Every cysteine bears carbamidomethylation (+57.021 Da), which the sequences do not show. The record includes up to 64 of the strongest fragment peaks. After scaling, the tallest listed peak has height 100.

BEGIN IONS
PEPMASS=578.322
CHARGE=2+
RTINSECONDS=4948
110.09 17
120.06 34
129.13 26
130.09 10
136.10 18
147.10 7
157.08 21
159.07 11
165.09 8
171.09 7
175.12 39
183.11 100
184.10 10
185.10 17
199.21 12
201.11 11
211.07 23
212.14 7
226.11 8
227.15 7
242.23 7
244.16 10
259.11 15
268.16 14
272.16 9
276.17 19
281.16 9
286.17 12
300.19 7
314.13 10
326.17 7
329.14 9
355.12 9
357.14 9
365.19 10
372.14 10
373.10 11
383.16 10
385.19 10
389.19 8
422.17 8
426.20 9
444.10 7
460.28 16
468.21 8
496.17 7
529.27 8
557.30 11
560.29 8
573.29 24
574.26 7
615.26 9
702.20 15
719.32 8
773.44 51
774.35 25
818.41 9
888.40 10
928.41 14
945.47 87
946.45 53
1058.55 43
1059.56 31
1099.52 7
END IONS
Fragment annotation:
157.08: y1-H2O
175.12: y1
183.11: a2
211.07: b2
259.11: y2-NH3
268.16: b3
276.17: y2
355.12: a4
365.19: b4-H2O
372.14: y3-NH3
383.16: b4
389.19: y3
426.20: a5
460.28: y4
573.29: y5
574.26: y5 isotope
773.44: y7
774.35: y7 isotope
888.40: y8
928.41: y9-NH3
945.47: y9
946.45: y9 isotope
1058.55: y10
1059.56: y10 isotope
Top candidate: PLGDAEIALTR, 99%
Molecular formula: C50H86N14O17
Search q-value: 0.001
Peptide ends: one end was not made by the enzyme

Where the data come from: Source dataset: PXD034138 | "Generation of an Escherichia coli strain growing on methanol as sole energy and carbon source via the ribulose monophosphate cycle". The analysed material came from Escherichia coli. Sample details: material: cells. Proteins were cut into peptides with trypsin. The experiment used Orbitrap Fusion Lumos as its mass spectrometer. The fragment scans are low resolution (about ±0.5 m/z).